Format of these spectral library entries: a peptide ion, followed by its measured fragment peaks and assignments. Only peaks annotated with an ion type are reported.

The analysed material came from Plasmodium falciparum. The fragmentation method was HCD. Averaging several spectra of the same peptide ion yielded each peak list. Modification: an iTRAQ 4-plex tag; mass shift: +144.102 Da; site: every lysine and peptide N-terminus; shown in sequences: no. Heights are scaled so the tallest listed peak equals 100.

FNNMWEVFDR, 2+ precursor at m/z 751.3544
145.109 38 intact tag
157.109 2 y1-H2O
158.093 8 y1-NH3
159.092 12 immonium W
175.119 100 y1
201.124 4 int. EV-CO
219.150 2 int. VF-CO
229.093 5 int. NN
229.119 3 int. EV
247.145 2 int. VF
263.103 4 int. FD
264.184 10 a1
273.120 11 y2-NH3
290.147 7 y2
292.178 15 b1
316.130 7 int. WE
360.135 5 int. NNM
406.221 10 b2
415.199 3 int. WEV
419.200 2 y3-H2O
420.189 12 y3-NH3
432.172 2 int. NMW
437.215 13 y3
447.170 4 int. MWE
492.270 11 a3
503.239 2 b3-NH3
519.258 5 y4-NH3
520.265 40 b3
536.284 29 y4
561.214 2 int. NMWE
623.310 13 a4
647.316 3 y5-H2O
651.306 31 b4
665.328 18 y5
742.350 3 precursor-H2O 2+
742.844 20 precursor-NH3 2+
809.390 5 a5
820.357 2 b5-NH3
834.381 2 y6-NH3
837.384 8 b5
851.406 32 y6
949.401 4 b6-NH3
966.429 18 b6
982.448 19 y7
1065.498 5 b7
1079.463 5 y8-NH3
1096.490 18 y8
1193.507 8 y9-NH3
1210.534 41 y9
1327.585 2 b9
P(correct): 0.99